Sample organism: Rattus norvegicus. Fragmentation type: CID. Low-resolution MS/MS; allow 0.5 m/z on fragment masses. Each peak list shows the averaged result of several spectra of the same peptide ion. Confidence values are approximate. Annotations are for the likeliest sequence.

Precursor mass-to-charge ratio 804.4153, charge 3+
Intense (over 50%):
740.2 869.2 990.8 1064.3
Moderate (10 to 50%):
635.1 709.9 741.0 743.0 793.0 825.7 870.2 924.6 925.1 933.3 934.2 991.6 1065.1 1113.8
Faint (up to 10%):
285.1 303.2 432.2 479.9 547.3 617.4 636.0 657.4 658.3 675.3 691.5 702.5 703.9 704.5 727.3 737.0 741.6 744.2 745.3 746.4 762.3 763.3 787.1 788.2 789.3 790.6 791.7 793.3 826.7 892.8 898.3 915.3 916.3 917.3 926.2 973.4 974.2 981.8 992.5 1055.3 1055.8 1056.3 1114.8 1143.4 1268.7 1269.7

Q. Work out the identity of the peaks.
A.
303.2,y2 +RK
617.4,y5 +AQD
479.9,y8++ +IVE
1268.7,y11 +PNV
635.1,y11++
691.5,y12++ +L
740.2,y13++ +P
825.7,y15++ +GN
869.2,y16++ +S
990.8,y18++ +DQ
1064.3,y19++ +F
709.9,y19+++
1113.8,y20++ +V
743.0,y20+++
285.1,b3 +GQV
432.2,b4 +F
547.3,b5 +D
675.3,b6 +Q
762.3,b7 +S
1143.4,b11
788.2,y14-H2O++
658.3,b6-NH3
915.3,b9-H2O
916.3,b9-NH3
924.6,b18-H2O++ or y17-NH3++
763.3,b7 M+1
917.3,b9-NH3 M+1
1269.7,y11 M+1

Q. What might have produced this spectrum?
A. GQVFDQSGNPLPNVIVEAQDRK (almost certain)